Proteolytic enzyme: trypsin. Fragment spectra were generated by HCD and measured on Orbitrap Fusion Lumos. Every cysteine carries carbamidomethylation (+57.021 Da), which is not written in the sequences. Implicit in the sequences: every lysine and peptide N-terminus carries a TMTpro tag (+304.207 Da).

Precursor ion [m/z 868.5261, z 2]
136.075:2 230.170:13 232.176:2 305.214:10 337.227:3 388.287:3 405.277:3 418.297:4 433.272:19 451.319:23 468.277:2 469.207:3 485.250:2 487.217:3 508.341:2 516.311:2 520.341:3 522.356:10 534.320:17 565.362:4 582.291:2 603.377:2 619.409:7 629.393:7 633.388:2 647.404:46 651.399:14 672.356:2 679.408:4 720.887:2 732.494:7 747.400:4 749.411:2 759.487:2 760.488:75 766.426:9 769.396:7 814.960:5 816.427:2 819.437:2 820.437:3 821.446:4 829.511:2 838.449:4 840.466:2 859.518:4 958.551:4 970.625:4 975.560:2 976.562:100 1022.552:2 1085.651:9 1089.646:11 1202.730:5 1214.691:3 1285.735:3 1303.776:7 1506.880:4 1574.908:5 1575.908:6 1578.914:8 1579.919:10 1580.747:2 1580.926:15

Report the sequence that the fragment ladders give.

The precursor sits at m/z 868.5261 with charge 2+, so the neutral mass is 1735.038 Da.

From a start of water plus a proton (19.018), the y ions read from the C-terminal end:
y1 451.319: +432.301 = K(+304.21)
y2 522.356: +71.037 = A
y3 651.399: +129.043 = E
y4 766.426: +115.027 = D
y6 976.562: +210.136 = a gap consistent with L/I + P
y7 1089.646: +113.084 = L/I
y8 1202.730: +113.084 = L/I
y9 1303.776: +101.046 = T
Step from the final y ion to the whole peptide (MH+): 432.27 = Q with the terminal +304.21

The b-ion series, read from the N-terminus, with a start of 1.007 (one proton):
b1 433.272: +432.265 = Q with the terminal +304.21
b2 534.320: +101.048 = T
b3 647.404: +113.084 = L/I
b4 760.488: +113.084 = L/I
b6 970.625: +210.137 = a gap consistent with L/I + P
b7 1085.651: +115.026 = D
b8 1214.691: +129.040 = E
b9 1285.735: +71.044 = A
The gap from the last b ion to the whole peptide (MH+, less water) is 432.30, which corresponds to K(+304.21)

Putting the steps together: QTLL<gap 210.137>DEAK. This is not a full sequence. Mass does not tell L from I, so L stands for either.

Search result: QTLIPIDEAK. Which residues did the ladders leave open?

The gap of 210.137 is PI, calculated 210.137.
The peptide's calculated mass is 1735.038 Da.

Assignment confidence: confident, 99%
Marked peaks:
305.214	cleaved tag
405.277	a1
433.272	b1
451.319	y1
516.311	b2-H2O
522.356	y2
534.320	b2
619.409	a3
629.393	b3-H2O
633.388	y3-H2O
647.404	b3
651.399	y3
732.494	a4
760.488	b4
766.426	y4
859.518	precursor-H2O++
958.551	y6-H2O
970.625	b6
976.562	y6
1085.651	b7
1089.646	y7
1202.730	y8
1214.691	b8
1285.735	b9
1303.776	y9